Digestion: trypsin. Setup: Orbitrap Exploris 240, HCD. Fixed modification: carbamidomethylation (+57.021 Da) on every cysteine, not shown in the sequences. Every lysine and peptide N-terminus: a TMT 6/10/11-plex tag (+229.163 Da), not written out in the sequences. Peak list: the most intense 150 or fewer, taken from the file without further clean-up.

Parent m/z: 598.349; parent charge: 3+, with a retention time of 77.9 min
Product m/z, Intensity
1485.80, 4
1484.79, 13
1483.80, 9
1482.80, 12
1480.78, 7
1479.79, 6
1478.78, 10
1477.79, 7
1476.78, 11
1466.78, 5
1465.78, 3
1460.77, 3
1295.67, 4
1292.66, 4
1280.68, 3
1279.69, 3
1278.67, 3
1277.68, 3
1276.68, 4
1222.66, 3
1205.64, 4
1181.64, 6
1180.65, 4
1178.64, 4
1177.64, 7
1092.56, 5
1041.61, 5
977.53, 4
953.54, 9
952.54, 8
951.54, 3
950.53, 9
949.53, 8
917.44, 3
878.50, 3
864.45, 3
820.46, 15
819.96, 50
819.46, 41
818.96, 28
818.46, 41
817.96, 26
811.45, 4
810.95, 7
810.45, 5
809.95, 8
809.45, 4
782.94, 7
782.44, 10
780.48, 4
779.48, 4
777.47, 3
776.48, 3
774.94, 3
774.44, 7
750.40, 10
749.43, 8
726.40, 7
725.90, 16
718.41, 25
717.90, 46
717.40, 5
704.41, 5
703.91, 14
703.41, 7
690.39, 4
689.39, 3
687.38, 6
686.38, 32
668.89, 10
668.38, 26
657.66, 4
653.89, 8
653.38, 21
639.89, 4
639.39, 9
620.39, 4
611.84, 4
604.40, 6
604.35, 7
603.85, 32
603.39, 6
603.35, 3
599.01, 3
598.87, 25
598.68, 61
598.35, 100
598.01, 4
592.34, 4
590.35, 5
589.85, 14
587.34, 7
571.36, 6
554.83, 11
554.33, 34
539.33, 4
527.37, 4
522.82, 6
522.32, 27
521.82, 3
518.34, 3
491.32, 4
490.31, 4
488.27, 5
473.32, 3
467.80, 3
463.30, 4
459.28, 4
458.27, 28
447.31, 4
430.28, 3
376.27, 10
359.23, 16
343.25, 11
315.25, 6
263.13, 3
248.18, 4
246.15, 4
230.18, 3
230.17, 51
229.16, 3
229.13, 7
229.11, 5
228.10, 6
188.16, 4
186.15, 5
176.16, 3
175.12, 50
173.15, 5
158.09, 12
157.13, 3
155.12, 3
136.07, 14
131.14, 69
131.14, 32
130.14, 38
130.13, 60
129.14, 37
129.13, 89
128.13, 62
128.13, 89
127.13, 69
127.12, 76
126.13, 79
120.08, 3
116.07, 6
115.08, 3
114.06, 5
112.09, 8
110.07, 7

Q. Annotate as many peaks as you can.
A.
* 175.12 = y1
* 246.15 = y2
* 359.23 = y3
* 488.27 = y4
* 587.34 = y5
* 750.40 = y6
* 554.33 = y7^2
* 611.84 = y8^2
* 668.38 = y9^2
* 725.90 = y10^2
* 343.25 = b1
* 458.27 = b2
* 571.36 = b3
* 686.38 = b4
* 522.32 = b5^2
* 603.85 = b6^2
* 653.38 = b7^2
* 717.90 = b8^2
* 774.44 = b9^2
* 158.09 = y1-NH3
* 229.13 = y2-NH3
* 1205.64 = y8-NH3
* 315.25 = a1
* 430.28 = a2
* 592.34 = parent-H2O^3
* 598.35 = parent^3
* 229.11 = DL internal
* 263.13 = YV internal
* 620.39 = KYV internal
* 749.43 = LDKY internal
* 112.09 = immonium R-NH3
* 136.07 = immonium Y
* 230.17 = cleaved tag
* 126.13 = tag reporter
* 127.12 = tag reporter
* 127.13 = tag reporter
* 128.13 = tag reporter
* 128.13 = tag reporter
* 129.13 = tag reporter
* 129.14 = tag reporter
* 130.13 = tag reporter
* 130.14 = tag reporter
* 131.14 = tag reporter
* 131.14 = tag reporter
* 459.28 = b2 13C
* 522.82 = b5^2 13C
* 554.83 = y7^2 13C
* 598.68 = parent^3 13C
* 599.01 = parent^3 13C2
* 604.35 = b6^2 13C
* 653.89 = b7^2 13C
* 668.89 = y9^2 13C
* 687.38 = b4 13C
* 718.41 = b8^2 13C
* 726.40 = y10^2 13C
* 774.94 = b9^2 13C

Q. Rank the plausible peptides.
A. LDLDKYVEIAR (confidence 0.99)